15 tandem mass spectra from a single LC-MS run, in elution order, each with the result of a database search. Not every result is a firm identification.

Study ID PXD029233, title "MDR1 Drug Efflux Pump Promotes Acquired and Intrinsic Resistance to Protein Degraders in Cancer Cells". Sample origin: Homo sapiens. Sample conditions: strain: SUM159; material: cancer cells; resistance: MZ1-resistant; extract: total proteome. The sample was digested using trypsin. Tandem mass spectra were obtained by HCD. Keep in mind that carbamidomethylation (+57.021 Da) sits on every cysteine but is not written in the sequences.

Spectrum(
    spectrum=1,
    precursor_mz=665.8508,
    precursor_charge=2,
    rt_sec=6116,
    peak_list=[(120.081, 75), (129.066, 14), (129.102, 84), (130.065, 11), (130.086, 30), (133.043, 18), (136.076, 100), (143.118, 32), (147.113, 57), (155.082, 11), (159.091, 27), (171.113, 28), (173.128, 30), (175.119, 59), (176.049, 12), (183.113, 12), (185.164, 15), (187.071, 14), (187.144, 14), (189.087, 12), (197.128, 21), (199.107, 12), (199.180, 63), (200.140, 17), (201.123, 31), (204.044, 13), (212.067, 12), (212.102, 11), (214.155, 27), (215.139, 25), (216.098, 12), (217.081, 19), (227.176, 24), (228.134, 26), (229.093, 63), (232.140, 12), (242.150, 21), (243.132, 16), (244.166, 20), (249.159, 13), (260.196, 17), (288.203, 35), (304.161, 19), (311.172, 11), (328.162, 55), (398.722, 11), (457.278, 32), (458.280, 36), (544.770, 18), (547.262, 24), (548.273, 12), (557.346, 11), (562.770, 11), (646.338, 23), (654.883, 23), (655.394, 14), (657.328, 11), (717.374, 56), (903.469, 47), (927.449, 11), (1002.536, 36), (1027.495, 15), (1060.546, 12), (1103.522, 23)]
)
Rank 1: NNVVWALTEQR picked at isotope +1 (likely, 65%); or anything else (unlikely, 35%)
Marked peaks: 159.091 -> W immonium; 175.119 -> y1; 212.067 -> b2-17; 229.093 -> b2; 328.162 -> b3; 903.469 -> y7; 1002.536 -> y8

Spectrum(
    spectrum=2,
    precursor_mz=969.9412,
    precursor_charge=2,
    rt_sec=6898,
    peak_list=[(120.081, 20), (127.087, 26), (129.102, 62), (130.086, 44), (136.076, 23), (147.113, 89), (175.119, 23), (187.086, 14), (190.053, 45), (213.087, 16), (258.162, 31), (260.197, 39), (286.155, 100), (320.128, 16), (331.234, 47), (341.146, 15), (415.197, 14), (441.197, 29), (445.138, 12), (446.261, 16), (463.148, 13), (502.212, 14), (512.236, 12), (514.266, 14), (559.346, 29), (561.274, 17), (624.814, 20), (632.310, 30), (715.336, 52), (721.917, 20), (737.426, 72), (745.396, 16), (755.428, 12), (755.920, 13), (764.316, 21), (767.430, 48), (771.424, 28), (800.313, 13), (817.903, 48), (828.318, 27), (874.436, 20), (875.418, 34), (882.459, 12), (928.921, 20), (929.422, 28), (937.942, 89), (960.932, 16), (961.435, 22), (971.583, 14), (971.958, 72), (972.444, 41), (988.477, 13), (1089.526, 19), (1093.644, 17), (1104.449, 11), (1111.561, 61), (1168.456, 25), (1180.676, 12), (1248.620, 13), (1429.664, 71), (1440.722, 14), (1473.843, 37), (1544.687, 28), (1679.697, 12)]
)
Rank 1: [+43.0058]-M[+15.9949]NGTLDHPDQPDLDAIK (likely, 75%); or anything else (unlikely, 25%)
Marked peaks: 129.102 -> y1-18; 130.086 -> y1-17; 147.113 -> y1; 260.197 -> y2; 331.234 -> y3; 341.146 -> internal PDQ; 441.197 -> internal PDLD; 446.261 -> y4; 512.236 -> internal PDLDA; 559.346 -> y5; 624.814 -> y11^2; 771.424 -> y7; 817.903 -> y15^2; 882.459 -> y8-17; 937.942 -> p-64^2; 960.932 -> p-18^2; 961.435 -> p-17^2; 1111.561 -> y10; 1248.620 -> y11; 1679.697 -> b15

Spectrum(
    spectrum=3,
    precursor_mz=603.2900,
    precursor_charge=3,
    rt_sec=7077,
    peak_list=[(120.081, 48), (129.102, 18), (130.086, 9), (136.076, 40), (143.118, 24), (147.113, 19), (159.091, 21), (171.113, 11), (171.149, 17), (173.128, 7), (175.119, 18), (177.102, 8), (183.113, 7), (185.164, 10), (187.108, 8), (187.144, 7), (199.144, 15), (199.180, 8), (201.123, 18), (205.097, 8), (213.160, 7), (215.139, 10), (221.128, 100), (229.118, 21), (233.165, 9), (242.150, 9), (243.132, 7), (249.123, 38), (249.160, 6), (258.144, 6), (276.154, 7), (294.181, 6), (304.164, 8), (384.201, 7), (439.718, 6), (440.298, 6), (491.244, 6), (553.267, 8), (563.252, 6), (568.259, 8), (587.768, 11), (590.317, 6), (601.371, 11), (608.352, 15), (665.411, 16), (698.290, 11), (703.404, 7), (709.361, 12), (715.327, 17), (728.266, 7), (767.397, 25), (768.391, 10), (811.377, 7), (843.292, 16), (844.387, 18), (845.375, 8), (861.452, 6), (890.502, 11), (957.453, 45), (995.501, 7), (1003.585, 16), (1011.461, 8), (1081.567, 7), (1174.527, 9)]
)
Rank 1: RLLGPQWLDYDCDR picked at isotope +1 (likely, 75%); or anything else (unlikely, 25%)
Marked peaks: 136.076 -> Y immonium; 159.091 -> W immonium; 175.119 -> y1; 440.298 -> b4; 665.411 -> b6; 728.266 -> y5; 843.292 -> y6

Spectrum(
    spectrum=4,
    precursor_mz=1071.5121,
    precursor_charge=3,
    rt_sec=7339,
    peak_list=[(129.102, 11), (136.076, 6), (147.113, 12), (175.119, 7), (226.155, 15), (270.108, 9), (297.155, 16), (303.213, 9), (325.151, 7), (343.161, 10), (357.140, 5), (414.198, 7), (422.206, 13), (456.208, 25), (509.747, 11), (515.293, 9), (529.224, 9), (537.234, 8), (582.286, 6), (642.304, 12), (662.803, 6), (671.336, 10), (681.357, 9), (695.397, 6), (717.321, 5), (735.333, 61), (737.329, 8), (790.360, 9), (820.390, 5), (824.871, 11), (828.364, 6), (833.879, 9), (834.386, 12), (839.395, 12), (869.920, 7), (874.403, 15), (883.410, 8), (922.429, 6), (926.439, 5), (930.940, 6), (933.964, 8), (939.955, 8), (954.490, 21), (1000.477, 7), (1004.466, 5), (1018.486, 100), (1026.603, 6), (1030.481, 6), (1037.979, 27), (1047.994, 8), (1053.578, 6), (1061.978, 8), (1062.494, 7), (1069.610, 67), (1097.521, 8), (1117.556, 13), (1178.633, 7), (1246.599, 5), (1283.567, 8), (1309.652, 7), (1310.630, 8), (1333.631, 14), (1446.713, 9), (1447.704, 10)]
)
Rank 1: VSGPDPKPGSNCSPAQSVLSEVPSVPTN[+0.9840]GM[+15.9949]AK picked at isotope +1 (probable, 90%)
Marked peaks: 129.102 -> y1-18; 147.113 -> y1; 226.155 -> internal PK; 270.108 -> internal GPD; 297.155 -> internal PAQ; 357.140 -> internal SGPD; 422.206 -> y4; 456.208 -> b5; 509.747 -> y10^2; 537.234 -> y5; 671.336 -> y7-64; 681.357 -> b7; 717.321 -> y7-18; 735.333 -> y7; 790.360 -> b16^2; 824.871 -> b17-18^2; 833.879 -> b17^2; 834.386 -> b17^2+i; 874.403 -> b18-18^2; 883.410 -> b18^2; 930.940 -> b19-18^2; 939.955 -> b19^2; 954.490 -> y10-64; 1000.477 -> y10-18; 1018.486 -> y10; 1047.994 -> b21^2; 1097.521 -> b22^2; 1117.556 -> y11; 1246.599 -> y12; 1283.567 -> b13; 1333.631 -> y13; 1446.713 -> y14; 1447.704 -> y14+i

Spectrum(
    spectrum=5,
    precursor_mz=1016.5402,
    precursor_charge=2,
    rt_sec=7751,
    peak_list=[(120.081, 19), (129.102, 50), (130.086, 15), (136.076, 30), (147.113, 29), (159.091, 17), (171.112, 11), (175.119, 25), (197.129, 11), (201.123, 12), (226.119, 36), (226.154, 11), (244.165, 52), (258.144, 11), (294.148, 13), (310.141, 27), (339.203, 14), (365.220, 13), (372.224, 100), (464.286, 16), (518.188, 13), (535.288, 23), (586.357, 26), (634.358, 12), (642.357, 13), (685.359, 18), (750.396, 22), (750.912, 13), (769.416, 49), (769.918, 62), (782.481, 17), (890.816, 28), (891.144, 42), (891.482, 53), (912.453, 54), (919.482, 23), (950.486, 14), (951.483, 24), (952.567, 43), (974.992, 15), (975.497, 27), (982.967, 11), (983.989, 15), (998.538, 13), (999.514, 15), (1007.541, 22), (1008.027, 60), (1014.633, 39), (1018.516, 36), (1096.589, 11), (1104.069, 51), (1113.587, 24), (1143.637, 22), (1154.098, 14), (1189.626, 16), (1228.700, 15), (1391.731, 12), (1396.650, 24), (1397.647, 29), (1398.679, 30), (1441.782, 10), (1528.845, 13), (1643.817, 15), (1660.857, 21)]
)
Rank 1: QRITADLLSN[+0.9840]GIDVYPQK (probable, 90%)
Marked peaks: 129.102 -> y1-18; 130.086 -> y1-17; 136.076 -> Y immonium; 147.113 -> y1; 258.144 -> y2-17; 372.224 -> y3; 535.288 -> y4; 634.358 -> y5; 642.357 -> b12^2; 685.359 -> b6; 919.482 -> y8; 1007.541 -> p-18^2; 1008.027 -> p-17^2; 1113.587 -> b10; 1643.817 -> b15-17; 1660.857 -> b15

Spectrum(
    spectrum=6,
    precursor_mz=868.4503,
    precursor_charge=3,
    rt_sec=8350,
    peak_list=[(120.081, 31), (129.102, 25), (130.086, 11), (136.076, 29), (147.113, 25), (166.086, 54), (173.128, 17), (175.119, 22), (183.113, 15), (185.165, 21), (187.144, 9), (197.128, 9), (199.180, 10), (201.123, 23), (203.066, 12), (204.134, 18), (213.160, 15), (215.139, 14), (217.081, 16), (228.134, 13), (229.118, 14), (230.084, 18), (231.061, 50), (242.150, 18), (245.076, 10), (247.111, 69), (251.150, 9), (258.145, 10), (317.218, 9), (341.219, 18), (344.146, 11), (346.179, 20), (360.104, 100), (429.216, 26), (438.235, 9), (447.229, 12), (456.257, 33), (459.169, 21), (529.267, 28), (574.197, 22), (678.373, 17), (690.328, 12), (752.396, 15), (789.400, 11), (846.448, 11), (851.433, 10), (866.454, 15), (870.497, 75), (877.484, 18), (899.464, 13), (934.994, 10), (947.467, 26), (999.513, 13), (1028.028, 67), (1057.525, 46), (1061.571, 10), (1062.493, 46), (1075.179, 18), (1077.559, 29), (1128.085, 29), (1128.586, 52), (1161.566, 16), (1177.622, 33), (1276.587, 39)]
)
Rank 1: VM[+15.9949]VTVGEDGLLDTVARPESLQQAR picked at isotope +3 (probable, 90%)
Marked peaks: 175.119 -> y1; 183.113 -> b2-64; 247.111 -> b2; 258.145 -> internal TVG; 346.179 -> b3; 429.216 -> b4-18; 447.229 -> b4; 678.373 -> y12^2; 752.396 -> y21^3; 877.484 -> y16^2; 934.994 -> y17^2; 999.513 -> y18^2; 1028.028 -> y19^2; 1077.559 -> y20^2; 1128.085 -> y21^2; 1128.586 -> y21^2+i; 1177.622 -> y22^2

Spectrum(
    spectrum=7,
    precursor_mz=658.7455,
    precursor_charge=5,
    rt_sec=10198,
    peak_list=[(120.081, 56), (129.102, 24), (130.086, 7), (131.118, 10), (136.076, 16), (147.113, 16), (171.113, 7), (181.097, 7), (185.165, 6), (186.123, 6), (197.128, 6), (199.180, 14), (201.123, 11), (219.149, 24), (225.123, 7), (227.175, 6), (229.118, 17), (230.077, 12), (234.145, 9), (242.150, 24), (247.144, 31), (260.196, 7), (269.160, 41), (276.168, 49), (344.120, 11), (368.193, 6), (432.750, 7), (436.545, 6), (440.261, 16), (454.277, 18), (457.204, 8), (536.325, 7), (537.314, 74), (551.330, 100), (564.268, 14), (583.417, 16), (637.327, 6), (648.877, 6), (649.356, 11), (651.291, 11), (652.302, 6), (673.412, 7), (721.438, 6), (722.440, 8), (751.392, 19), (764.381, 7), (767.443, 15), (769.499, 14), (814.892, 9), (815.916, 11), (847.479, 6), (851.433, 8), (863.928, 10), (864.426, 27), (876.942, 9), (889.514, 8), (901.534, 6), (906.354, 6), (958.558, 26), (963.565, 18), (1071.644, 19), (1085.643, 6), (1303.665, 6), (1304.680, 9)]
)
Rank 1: KPAAGLSAAPVPTAPAAGAPLM[+15.9949]DFGNDFVPPAPR picked at isotope +2 (possible, 55%); or KPAAGLSAAPVPTAPAAGAPLM[+15.9949]DFGN[+0.9840]DFVPPAPR picked at isotope +1 (unlikely, 5%); or anything else (possible, 40%)
Either deamidation, or the instrument picked a heavier isotope.
Marked peaks, assuming the first: 120.081 -> F immonium; 242.150 -> internal AGL; 269.160 -> y5^2; 368.193 -> internal PAAGA; 432.750 -> b10^2; 440.261 -> y4; 537.314 -> y5; 767.443 -> b9; 963.565 -> b11

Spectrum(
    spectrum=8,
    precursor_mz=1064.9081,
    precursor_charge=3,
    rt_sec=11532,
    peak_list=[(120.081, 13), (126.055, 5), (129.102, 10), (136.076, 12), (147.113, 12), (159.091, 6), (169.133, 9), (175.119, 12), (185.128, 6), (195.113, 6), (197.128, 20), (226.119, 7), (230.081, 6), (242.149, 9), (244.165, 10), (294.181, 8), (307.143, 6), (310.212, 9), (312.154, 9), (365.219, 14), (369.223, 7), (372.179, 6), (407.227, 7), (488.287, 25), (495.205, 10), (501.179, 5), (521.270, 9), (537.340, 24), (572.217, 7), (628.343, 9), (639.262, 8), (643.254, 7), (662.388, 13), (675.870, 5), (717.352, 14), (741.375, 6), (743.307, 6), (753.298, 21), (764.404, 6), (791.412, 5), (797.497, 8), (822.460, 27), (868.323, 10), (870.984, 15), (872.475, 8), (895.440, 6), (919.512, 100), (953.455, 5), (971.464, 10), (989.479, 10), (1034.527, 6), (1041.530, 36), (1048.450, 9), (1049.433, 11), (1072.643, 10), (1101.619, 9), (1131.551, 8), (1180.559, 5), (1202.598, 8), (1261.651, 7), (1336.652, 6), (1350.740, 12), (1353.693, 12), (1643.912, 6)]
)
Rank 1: VSTETSSPLSPPAVPPPPVPVLPGAVPSQTER picked at isotope +2 (probable, 90%)
Marked peaks: 175.119 -> y1; 226.119 -> internal PGA; 294.181 -> internal VPP; 310.212 -> internal PVL; 365.219 -> internal PPAV; 488.287 -> internal PPPPV; 521.270 -> y10^2; 675.870 -> y13^2; 717.352 -> y6; 822.460 -> y16^2; 870.984 -> y17^2; 919.512 -> y18^2; 971.464 -> b10-18; 989.479 -> b10; 1041.530 -> y10; 1101.619 -> y22^2; 1350.740 -> y13; 1353.693 -> b14; 1643.912 -> y16

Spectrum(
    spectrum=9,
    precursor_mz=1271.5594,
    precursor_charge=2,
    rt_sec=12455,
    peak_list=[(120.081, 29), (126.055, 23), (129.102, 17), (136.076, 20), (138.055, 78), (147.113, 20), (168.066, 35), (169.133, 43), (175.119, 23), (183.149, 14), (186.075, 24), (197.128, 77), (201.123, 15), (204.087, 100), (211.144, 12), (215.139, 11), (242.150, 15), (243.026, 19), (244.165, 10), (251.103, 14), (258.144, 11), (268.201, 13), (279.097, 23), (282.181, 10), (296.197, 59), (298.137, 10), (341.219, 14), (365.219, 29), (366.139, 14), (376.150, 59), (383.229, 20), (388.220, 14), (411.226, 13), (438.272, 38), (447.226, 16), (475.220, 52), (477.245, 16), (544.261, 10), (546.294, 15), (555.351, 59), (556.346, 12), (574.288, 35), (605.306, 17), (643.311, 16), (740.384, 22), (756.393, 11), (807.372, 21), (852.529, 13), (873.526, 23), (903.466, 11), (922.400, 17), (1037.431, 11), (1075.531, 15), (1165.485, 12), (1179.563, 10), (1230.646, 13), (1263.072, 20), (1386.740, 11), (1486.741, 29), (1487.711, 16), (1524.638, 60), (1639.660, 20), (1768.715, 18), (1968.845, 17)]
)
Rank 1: DYPVVSIEDPFDQDDWGAW[+31.9898]QK (possible, 45%); or DYPVVSIEDPFDQDDW[+31.9898]GAWQK (possible, 45%); or anything else (unlikely, 10%)
Localization is not certain.
Marked peaks, assuming the first: 120.081 -> F immonium; 129.102 -> y1-18; 136.076 -> Y immonium; 147.113 -> y1; 251.103 -> a2; 258.144 -> y2-17; 279.097 -> b2; 296.197 -> internal PVV; 376.150 -> b3; 383.229 -> internal PVVS; 447.226 -> a4; 475.220 -> b4; 546.294 -> a5; 574.288 -> b5; 643.311 -> b6-18; 756.393 -> b7-18; 807.372 -> y6; 922.400 -> y7; 1037.431 -> y8; 1165.485 -> y9; 1524.638 -> y12; 1639.660 -> y13; 1768.715 -> y14; 1968.845 -> y16

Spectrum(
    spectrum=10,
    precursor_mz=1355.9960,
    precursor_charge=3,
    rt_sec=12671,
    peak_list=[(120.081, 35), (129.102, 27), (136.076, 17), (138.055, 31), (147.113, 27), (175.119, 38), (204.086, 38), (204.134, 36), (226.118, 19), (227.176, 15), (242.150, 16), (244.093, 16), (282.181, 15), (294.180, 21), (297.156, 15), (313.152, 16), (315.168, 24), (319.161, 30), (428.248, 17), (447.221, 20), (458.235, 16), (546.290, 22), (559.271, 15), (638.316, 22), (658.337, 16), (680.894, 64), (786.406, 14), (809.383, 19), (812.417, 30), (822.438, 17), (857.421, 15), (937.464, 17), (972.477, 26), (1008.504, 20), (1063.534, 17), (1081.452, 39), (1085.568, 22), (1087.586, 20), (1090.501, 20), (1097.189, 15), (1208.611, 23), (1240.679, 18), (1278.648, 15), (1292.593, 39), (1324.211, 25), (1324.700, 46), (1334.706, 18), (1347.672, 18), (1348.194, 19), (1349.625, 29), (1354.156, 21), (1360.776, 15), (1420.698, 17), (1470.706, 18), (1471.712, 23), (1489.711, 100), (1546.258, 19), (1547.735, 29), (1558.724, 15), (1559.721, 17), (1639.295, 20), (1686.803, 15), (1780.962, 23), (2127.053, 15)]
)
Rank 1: GVSSVEVQWIPALLPSYCQFDKPLEEPAPTYCPER picked at isotope +3 (probable, 90%)
Marked peaks: 120.081 -> F immonium; 129.102 -> a2; 136.076 -> Y immonium; 175.119 -> y1; 226.118 -> b3-18; 282.181 -> internal IPA; 313.152 -> b4-18; 559.271 -> b6; 658.337 -> b7; 786.406 -> b8; 972.477 -> b9; 1085.568 -> b10; 1090.501 -> y9; 1292.593 -> y21^2; 1489.711 -> y25^2; 1546.258 -> y26^2; 1558.724 -> y13; 1559.721 -> y13+i; 1639.295 -> y27^2; 1686.803 -> y14

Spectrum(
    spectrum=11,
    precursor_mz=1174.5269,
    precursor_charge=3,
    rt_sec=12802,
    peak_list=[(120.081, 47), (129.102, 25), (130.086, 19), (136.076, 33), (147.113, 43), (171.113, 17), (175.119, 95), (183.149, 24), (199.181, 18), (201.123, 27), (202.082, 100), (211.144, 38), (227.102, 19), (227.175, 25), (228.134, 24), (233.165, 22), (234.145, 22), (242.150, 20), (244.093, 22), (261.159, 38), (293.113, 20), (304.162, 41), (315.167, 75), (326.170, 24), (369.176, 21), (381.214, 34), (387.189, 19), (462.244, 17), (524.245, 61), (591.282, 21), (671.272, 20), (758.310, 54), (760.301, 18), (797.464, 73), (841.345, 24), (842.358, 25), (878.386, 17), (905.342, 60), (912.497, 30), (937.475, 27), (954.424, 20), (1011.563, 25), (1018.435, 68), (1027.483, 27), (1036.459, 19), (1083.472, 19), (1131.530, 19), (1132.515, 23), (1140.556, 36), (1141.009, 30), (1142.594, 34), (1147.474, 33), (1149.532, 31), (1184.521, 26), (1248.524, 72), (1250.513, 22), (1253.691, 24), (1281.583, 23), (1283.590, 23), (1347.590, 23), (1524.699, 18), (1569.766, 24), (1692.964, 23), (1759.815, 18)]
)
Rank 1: SNLFEDATSALVTGQSYENM[+15.9949]VTEIMSM[+31.9898]GYER (possible, 50%); or SNLFEDATSALVTGQSYENM[+15.9949]VTEIM[+31.9898]SMGYER (possible, 40%)
Localization is not certain.
Marked peaks, assuming the first: 120.081 -> F immonium; 136.076 -> Y immonium; 175.119 -> y1; 201.123 -> internal VT; 202.082 -> b2; 228.134 -> internal NL; 233.165 -> internal LF-28; 244.093 -> internal EN; 261.159 -> internal LF; 293.113 -> internal YE; 304.162 -> y2; 315.167 -> b3; 524.245 -> y4; 591.282 -> b5; 878.386 -> b8; 905.342 -> y7; 1018.435 -> y8; 1036.459 -> b10; 1131.530 -> b11-18; 1132.515 -> b11-17; 1147.474 -> y9; 1149.532 -> b11; 1248.524 -> y10; 1347.590 -> y11

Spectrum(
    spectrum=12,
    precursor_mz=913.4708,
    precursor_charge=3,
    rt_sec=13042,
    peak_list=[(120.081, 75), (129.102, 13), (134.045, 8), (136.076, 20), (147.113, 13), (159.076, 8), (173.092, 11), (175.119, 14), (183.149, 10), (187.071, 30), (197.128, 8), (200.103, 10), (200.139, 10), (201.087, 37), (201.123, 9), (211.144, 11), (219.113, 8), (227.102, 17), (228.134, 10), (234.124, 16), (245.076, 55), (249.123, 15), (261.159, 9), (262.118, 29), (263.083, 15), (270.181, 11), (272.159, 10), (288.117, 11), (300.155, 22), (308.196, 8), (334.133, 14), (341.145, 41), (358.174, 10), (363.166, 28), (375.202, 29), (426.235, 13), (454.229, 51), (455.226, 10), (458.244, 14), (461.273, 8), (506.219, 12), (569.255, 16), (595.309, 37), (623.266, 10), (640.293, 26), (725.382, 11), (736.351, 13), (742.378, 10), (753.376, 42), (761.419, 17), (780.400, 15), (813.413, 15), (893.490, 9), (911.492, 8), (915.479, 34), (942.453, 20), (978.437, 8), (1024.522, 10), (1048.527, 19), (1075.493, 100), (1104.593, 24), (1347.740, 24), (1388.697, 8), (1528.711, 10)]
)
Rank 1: NFIPFM[+15.9949]NSLGLVTSN[+0.9840]GLPEVENLSK picked at isotope +1 (possible, 60%); or NFIPFM[+15.9949]NSLGLVTSNGLPEVENLSK picked at isotope +2 (unlikely, 10%); or anything else (unlikely, 30%)
Either deamidation, or the instrument picked a heavier isotope.
Marked peaks, assuming the first: 120.081 -> F immonium; 129.102 -> y1-18; 147.113 -> y1; 234.124 -> a2; 262.118 -> b2; 358.174 -> b3-17; 375.202 -> b3; 455.226 -> b4-17; 458.244 -> y8^2; 461.273 -> y4; 915.479 -> y8; 1388.697 -> y13

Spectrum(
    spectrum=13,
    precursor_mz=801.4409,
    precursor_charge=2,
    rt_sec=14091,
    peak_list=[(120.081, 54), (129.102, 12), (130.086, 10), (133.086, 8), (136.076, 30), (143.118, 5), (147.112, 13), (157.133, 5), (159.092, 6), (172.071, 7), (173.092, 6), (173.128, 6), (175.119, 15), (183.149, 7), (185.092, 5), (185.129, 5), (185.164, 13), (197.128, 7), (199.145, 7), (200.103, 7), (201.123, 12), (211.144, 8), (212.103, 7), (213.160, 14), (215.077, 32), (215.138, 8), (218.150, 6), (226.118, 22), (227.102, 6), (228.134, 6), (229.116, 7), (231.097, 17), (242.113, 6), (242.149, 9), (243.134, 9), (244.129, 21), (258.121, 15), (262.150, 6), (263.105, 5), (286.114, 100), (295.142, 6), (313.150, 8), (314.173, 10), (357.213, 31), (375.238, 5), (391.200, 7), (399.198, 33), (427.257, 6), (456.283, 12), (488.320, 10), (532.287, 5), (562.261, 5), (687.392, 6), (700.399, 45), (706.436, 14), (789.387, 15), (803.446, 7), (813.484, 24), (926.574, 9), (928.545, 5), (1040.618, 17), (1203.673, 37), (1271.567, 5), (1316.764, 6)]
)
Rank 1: [+43.0058]-GNAIYNLLPDIISR (probable, 90%)
Marked peaks: 136.076 -> Y immonium; 157.133 -> internal AI-28; 173.128 -> internal IS-28; 175.119 -> y1; 183.149 -> internal LP-28; 185.129 -> internal AI; 201.123 -> internal IS; 211.144 -> internal LP; 215.077 -> b2; 228.134 -> internal NL; 229.116 -> internal DI; 258.121 -> a3; 262.150 -> y2; 286.114 -> b3; 375.238 -> y3; 391.200 -> internal IYN; 399.198 -> b4; 488.320 -> y4; 562.261 -> b5; 700.399 -> y6; 789.387 -> b7; 813.484 -> y7; 926.574 -> y8; 1040.618 -> y9; 1203.673 -> y10; 1316.764 -> y11

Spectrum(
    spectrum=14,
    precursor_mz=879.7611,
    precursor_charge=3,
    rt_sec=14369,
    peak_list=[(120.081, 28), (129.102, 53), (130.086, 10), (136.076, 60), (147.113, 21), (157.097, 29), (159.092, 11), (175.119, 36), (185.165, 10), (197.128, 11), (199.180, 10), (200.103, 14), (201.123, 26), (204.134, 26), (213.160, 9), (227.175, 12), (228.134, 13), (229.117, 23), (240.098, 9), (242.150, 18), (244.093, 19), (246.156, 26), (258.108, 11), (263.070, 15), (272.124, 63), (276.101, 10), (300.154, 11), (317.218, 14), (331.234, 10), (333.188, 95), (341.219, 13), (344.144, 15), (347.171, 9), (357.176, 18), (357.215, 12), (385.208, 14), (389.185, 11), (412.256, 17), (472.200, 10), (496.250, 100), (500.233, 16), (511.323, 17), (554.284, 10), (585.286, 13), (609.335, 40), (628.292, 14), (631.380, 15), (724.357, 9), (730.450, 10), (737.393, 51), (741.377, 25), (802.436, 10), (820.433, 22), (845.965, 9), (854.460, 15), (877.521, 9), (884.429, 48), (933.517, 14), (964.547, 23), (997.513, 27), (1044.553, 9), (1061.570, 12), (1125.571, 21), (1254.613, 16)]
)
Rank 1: unidentified

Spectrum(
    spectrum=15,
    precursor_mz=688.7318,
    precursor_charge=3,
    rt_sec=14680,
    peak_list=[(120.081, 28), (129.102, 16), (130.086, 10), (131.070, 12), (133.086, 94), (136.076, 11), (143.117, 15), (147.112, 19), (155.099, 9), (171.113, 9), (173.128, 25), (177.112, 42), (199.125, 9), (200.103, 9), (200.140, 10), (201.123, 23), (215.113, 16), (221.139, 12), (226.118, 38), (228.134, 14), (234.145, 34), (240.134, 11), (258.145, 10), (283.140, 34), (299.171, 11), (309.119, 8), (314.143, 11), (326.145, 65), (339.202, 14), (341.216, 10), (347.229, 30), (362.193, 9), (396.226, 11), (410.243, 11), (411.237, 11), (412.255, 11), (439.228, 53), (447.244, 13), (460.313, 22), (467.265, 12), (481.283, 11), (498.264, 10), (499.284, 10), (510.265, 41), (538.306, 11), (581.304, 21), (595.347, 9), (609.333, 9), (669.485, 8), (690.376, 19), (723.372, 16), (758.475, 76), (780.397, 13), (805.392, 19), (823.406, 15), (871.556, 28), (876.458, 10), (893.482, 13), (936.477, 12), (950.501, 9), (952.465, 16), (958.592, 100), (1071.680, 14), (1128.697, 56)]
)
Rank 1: [+43.0058]-GPQLAAQNLGISLANLLLSK (probable, 90%)
Marked peaks: 129.102 -> y1-18; 130.086 -> y1-17; 143.117 -> internal LG-28; 147.112 -> y1; 171.113 -> internal LG; 173.128 -> internal IS-28; 200.103 -> internal AQ; 200.140 -> internal NL-28; 201.123 -> internal IS; 226.118 -> internal PQ; 228.134 -> internal NL; 234.145 -> y2; 240.134 -> internal GIS-18; 258.145 -> internal GIS; 299.171 -> internal LAN; 309.119 -> b3-17; 314.143 -> internal AQN; 326.145 -> b3; 339.202 -> internal PQL; 341.216 -> internal NLL; 347.229 -> y3; 411.237 -> a4; 412.255 -> internal LANL; 439.228 -> b4; 460.313 -> y4; 510.265 -> b5; 581.304 -> b6; 609.333 -> internal PQLAAQ; 758.475 -> y7; 805.392 -> b8-18; 823.406 -> b8; 871.556 -> y8; 958.592 -> y9; 1071.680 -> y10; 1128.697 -> y11